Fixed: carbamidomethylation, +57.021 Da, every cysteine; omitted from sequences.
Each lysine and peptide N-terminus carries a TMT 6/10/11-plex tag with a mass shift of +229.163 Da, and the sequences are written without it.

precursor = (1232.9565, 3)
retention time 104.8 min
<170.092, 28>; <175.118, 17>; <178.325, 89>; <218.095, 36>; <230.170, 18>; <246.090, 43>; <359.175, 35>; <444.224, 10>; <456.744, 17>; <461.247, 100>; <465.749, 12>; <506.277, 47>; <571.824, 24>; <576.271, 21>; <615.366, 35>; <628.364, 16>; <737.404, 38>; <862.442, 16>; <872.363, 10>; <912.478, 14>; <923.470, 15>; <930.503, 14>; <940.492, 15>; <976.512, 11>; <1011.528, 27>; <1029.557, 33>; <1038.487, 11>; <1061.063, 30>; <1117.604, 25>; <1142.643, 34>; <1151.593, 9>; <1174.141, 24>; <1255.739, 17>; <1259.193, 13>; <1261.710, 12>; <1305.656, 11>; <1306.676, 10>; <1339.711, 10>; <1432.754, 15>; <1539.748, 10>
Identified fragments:
| m/z | ion |
|---|---|
| 175.118 | y_1 |
| 230.170 | cleaved tag |
| 615.366 | b_4 |
| 737.404 | y_7 |
| 912.478 | b_7-18 |
| 923.470 | y_9 |
| 930.503 | b_7 |
| 1029.557 | b_8 |
| 1038.487 | y_10 |
| 1142.643 | b_9 |
| 1151.593 | y_11 |
| 1255.739 | b_10 |
| 1539.748 | y_14 |
Likeliest peptide: ASNLPMSVIIVGVGGADFEAMEQLDADGGPLHTR
How sure: 90%
Other possibilities: none close
Theoretical neutral mass: 3695.8490 Da | Bond coverage: 11 of 33 | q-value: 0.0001 | Source protein: Copine-1 (CPNE1, Q99829) | Protein positions: 438-471 | Organism: Homo sapiens | Neutral mass: 3695.848 Da | Residues whose order the peaks leave open: A1-L4, P5-S7, V11-A20, M21-Q23, A26-D27, G28-T33

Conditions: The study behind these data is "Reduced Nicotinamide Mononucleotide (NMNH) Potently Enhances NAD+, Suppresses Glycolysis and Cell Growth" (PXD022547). The sample originates from Homo sapiens. Conditions of this sample: material: cultured cells. Protease: trypsin. Spectra were acquired by HCD fragmentation; the instrument was Orbitrap Fusion Lumos.